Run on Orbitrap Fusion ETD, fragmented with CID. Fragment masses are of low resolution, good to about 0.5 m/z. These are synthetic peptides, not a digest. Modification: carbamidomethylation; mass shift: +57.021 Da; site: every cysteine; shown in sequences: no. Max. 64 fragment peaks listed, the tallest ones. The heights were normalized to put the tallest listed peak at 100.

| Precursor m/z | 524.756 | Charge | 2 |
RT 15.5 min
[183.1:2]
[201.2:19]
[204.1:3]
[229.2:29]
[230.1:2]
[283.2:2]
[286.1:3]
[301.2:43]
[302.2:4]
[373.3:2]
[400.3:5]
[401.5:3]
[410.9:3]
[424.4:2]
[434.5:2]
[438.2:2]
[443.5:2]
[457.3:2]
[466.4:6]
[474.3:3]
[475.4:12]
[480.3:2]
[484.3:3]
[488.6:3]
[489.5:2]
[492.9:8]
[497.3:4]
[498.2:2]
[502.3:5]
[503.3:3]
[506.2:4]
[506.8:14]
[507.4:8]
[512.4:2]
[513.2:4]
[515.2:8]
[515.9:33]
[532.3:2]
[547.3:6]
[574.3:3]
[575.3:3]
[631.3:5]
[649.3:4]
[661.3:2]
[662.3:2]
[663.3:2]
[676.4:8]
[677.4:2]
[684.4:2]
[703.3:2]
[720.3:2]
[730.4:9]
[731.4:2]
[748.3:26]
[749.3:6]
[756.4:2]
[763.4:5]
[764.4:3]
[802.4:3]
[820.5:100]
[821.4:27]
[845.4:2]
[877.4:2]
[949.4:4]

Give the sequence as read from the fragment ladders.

The precursor ion (m/z 524.756, charge 2+) has a neutral mass of 1047.497 Da.

The y-ion series, read from the C-terminus, with a start of 19.018 (water plus a proton):
y2 204.1: +185.1 = tentatively A + N, or G + K/Q, order unknown
y3 301.2: +97.1 = P
y4 400.3: +99.1 = V
y5 547.3: +147.0 = possibly F, or M(+15.99)
y6 676.4: +129.1 = E
y7 763.4: +87.0 = S
y8 820.5: +57.1 = G
y9 949.4: +128.9 = E
From the end of the y ladder to the whole peptide (MH+): 99.1 = V

Starting from a proton (1.007), the b series reads from the N-terminus:
b2 229.2: +228.2 = tentatively D + L/I, or E + V, or M + P, or N + N, order unknown
b3 286.1: +56.9 = G
b4 373.3: +87.2 = S
b5 502.3: +129.0 = E
b6 649.3: +147.0 = possibly F, or M(+15.99)
b7 748.3: +99.0 = V
b8 845.4: +97.1 = P
From: last b ion; to: whole peptide (MH+ - H2O); difference: 185.1 = tentatively A + N, or G + K/Q, order unknown

From these steps alone: VEGSE(147.0 Da)VP(185.1 Da).

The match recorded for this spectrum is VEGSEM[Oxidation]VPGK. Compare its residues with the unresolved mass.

The gap of 147.0 is M[Oxidation], calculated 147.035.
The gap of 185.1 is GK, calculated 185.116.
Whole peptide: calculated 1047.491 Da, measured 1047.497.

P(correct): 0.99
Matched peaks: a_2 at 201.2, y_2 at 204.1, b_2 at 229.2, y_3-H2O at 283.2, b_3 at 286.1, y_3 at 301.2, b_4 at 373.3, y_4 at 400.3, y_8++ at 410.9, y_9++ at 475.4, b_5-H2O at 484.3, b_5 at 502.3, p-H2O++ at 515.9, y_5 at 547.3, b_6-H2O at 631.3, b_6 at 649.3, y_6 at 676.4, y_6 isotope at 677.4, b_7-H2O at 730.4, b_7-H2O isotope at 731.4, b_7 at 748.3, b_7 isotope at 749.3, y_7 at 763.4, y_7 isotope at 764.4, y_8-H2O at 802.4, y_8 at 820.5, y_8 isotope at 821.4, b_8 at 845.4, y_9 at 949.4